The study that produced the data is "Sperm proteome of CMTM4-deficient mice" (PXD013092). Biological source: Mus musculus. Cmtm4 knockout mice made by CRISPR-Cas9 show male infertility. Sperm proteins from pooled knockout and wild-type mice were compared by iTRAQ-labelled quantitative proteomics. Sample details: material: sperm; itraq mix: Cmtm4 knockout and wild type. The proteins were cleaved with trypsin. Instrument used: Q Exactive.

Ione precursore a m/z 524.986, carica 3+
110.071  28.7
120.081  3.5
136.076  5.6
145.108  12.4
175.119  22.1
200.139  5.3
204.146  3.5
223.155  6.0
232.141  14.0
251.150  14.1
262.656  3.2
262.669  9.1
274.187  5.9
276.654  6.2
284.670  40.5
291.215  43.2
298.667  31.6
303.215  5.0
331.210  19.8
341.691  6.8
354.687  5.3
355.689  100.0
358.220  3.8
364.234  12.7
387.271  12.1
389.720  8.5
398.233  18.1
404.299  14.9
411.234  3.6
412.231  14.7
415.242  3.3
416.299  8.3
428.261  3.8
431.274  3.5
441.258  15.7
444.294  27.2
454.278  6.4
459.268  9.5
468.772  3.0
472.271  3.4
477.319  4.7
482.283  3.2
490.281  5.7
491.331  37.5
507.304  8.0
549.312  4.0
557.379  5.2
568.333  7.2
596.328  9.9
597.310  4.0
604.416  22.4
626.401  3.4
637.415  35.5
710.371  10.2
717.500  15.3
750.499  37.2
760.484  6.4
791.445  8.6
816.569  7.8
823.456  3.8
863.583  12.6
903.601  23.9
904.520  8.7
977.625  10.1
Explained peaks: imm. H = 110.071, whole tag = 145.108, y1 = 175.119, int(IH-CO) = 223.155, int(IH) = 251.150, y4++ = 262.669, y2 = 274.187, b4++ = 298.667, b5++ = 355.689, b2 = 358.220, int(LIH) = 364.234, y3 = 387.271, b6++ = 412.231, a3 = 431.274, b3-H2O = 441.258, b3 = 459.268, b7++ = 468.772, int(ILIH) = 477.319, y4-NH3 = 507.304, a4 = 568.333, b4 = 596.328, y5 = 637.415, b5 = 710.371, y6 = 750.499, b6 = 823.456, y7 = 863.583, y8 = 977.625
Potential peptides:
1. (itraq4)-VNTHNILIHLVR [firm, 99%]
Modified residues: an iTRAQ 4-plex tag on the N-terminus
Molecular formula: C68[13C]3H121N22[15N]O17
Calculated mass: 1571.9382 Da
Protein match: Coiled-coil domain-containing protein 183 (Ccdc183, A2AJB1)
Location: 104-115
Species: Mus musculus
Stretches of unproven order: V1-N2